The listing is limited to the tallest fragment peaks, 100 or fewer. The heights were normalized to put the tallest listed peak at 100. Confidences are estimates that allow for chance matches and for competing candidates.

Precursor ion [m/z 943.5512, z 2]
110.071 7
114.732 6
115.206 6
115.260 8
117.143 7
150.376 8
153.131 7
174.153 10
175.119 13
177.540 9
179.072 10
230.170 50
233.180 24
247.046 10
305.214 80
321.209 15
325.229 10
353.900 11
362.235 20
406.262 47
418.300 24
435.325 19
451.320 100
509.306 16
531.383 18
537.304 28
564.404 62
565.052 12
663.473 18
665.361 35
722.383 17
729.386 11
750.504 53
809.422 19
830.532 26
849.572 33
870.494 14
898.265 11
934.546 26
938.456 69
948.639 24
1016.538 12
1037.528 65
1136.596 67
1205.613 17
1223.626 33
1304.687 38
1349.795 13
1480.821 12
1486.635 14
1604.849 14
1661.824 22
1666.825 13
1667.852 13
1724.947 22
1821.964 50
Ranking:
#1 (tmtpro)-TMQGSEVVSVLK(tmtpro) - 0.99
PTMs: a TMTpro tag on the N-terminus and a TMTpro tag on K12 | Molecular formula: C70[13C]14H146N16[15N]4O25S | Precursor mass error: +2.0 ppm | Cleavages seen: 11 of 11 | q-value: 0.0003 | Protein's organism: Mus musculus | Order not shown by the fragments: none
Annotation:
* 451.320 = y1
* 564.404 = y2
* 663.473 = y3
* 750.504 = y4
* 849.572 = y5
* 948.639 = y6
* 1349.795 = y10
* 406.262 = b1
* 537.304 = b2
* 665.361 = b3
* 722.383 = b4
* 809.422 = b5
* 938.456 = b6
* 1037.528 = b7
* 1136.596 = b8
* 1223.626 = b9
* 1205.613 = b9-H2O
* 1304.687 = b10-H2O
* 509.306 = a2
* 934.546 = precursor-H2O²⁺
* 305.214 = whole tag

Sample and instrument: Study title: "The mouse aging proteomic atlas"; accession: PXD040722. Species: Mus musculus. Protein digestion was performed with trypsin. Instrument used: Orbitrap Fusion Lumos.